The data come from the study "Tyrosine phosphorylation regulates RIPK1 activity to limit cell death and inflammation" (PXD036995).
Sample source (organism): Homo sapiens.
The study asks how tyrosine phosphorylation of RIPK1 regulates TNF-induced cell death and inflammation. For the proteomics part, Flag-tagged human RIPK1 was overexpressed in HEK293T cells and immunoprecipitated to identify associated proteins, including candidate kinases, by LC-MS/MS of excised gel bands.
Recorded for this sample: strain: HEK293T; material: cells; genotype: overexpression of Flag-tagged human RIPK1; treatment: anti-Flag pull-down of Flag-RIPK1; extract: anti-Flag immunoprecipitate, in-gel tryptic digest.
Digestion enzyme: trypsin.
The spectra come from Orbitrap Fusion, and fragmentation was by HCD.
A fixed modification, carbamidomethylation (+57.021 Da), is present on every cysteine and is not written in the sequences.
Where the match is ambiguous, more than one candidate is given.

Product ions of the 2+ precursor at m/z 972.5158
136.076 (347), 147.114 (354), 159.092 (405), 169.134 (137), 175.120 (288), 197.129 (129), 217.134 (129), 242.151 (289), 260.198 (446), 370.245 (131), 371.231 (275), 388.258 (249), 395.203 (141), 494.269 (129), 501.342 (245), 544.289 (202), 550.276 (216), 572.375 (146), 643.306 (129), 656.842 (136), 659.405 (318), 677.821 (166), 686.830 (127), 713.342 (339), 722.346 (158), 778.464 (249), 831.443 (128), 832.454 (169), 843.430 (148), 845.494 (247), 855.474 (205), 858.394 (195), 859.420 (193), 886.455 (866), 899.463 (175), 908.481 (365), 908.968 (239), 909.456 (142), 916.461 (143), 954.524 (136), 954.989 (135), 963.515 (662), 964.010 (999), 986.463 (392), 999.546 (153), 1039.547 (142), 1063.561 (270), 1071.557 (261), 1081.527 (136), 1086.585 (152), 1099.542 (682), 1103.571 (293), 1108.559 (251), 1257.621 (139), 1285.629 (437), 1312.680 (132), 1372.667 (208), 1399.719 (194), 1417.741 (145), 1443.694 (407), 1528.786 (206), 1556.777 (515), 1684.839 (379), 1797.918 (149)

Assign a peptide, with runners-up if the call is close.
ESGDREALQLWSALQLK
Posterior probability: 99%

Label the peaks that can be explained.
147.114	y1+
159.092	Imm-W
242.151	LQ internal
260.198	y2+
370.245	y3-H2O+
371.231	y3-NH3+
388.258	y3+
501.342	y4+
550.276	b10++
572.375	y5+
643.306	b11++
659.405	y6+
677.821	b12-H2O++
686.830	b12++
713.342	b13-H2O++
722.346	b13++
778.464	y13++
845.494	y7+
855.474	y15-H2O++
858.394	b8+
899.463	b16++
963.515	parent-H2O++
964.010	parent-NH3++
986.463	b9+
1081.527	b10-H2O+
1099.542	b10+
1257.621	a11+
1285.629	b11+
1372.667	b12+
1443.694	b13+
1528.786	a14+
1556.777	b14+
1684.839	b15+
1797.918	b16+

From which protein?
Ketosamine-3-kinase (FN3KRP, Q9HA64), residues 183 to 199.

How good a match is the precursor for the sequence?
We calculate m/z 972.5129, so the error is +3.0 ppm.